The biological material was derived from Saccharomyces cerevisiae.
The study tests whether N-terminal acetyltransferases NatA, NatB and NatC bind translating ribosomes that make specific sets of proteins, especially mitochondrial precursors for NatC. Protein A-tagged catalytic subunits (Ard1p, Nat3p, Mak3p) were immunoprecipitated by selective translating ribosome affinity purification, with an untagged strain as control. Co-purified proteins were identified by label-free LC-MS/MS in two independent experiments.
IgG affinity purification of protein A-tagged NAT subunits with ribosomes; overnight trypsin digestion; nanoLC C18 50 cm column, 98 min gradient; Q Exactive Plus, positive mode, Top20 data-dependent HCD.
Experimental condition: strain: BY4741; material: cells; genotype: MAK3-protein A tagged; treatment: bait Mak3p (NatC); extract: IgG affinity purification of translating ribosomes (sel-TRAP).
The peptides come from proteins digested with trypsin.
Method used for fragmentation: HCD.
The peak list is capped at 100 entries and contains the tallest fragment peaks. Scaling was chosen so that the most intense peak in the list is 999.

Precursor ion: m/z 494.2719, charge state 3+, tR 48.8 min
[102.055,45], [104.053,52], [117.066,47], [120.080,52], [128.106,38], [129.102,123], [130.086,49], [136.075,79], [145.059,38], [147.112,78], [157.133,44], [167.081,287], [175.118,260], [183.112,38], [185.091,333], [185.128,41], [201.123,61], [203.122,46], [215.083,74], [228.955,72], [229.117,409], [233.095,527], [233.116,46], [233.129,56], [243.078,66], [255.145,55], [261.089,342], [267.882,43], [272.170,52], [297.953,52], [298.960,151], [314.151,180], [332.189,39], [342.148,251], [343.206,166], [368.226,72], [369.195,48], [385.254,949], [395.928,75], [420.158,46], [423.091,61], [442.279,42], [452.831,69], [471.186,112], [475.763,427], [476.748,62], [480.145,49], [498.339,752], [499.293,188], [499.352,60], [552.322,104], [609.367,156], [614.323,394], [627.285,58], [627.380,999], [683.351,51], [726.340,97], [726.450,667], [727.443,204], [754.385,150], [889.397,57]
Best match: KIFYMAIDGVAPR
Confidence in the match: almost certain
Modifications: none
Chemical formula: C69H109N17O17S
Monoisotopic mass: 1479.7908 Da
Precursor mass error: +2.1 ppm
Explained intensity: 17%
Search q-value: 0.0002
From protein: 5'-3' exoribonuclease 1 (XRN1, P22147)
Protein positions: 79-91
Protein's organism: Saccharomyces cerevisiae
Measured neutral mass: 1479.794 Da
Order taken from the database: K1-Y4
Assignments:
mz,ion
175.12,y1
272.17,y2
343.21,y3
442.28,y4
499.29,y5
614.32,y6
552.32,b4
683.35,b5
754.39,b6
255.15,y2-NH3
369.20,b6-NH3(2+)
104.05,immonium M
120.08,immonium F
136.08,immonium Y